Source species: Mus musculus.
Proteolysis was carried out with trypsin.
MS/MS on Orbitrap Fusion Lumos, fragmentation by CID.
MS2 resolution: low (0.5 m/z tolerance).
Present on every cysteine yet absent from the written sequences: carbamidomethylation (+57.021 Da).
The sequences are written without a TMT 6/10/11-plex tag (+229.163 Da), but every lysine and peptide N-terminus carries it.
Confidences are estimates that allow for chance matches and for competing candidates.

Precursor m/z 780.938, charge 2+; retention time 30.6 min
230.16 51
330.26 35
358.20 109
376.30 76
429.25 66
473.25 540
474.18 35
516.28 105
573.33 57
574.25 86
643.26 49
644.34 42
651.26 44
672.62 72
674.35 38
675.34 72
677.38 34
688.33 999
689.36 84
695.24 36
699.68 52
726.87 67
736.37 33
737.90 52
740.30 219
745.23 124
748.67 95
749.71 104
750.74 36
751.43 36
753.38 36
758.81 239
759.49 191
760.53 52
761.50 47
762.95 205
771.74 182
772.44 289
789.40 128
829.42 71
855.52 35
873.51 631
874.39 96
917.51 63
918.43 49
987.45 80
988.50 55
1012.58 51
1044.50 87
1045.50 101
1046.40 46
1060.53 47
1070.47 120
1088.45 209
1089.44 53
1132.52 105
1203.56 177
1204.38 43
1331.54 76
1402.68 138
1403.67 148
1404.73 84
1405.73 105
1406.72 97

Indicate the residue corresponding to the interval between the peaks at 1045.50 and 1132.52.
Between the peaks lies a gap of 87.02, matching serine (S), for which the residue mass is 87.03.

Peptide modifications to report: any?
No, there is none to report.

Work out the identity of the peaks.
688.33 b5, 873.51 y6, 473.25 y2, 772.44 y5, 1088.45 b9, 771.74 precursor-H2O++, 1203.56 y10, 789.40 b6, 1070.47 b9-H2O, 358.20 b1, 516.28 b3, 1132.52 y9, 1045.50 y8, 874.39 y6 13C, 574.25 y3, 689.36 b5 13C, 987.45 b8, 376.30 y1, 675.34 y4, 429.25 b2, 573.33 b4, 1089.44 b9 13C, 1060.53 a9, 1046.40 y8 13C, 1204.38 y10 13C, 855.52 y6-H2O, 330.26 a1, 474.18 y2 13C

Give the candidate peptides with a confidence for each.
QASGDTPTTPK [very strong]

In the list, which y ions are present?
y1, y2, y3, y4, y5, y6, y8, y9 and y10.

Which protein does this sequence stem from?
Calcineurin-binding protein cabin-1 (Cabin1, G3X8Q1), residues 1920 to 1930; the same sequence is also encoded elsewhere (other genes: 1).

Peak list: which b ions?
b1, b2, b3, b4, b5, b6, b8 and b9.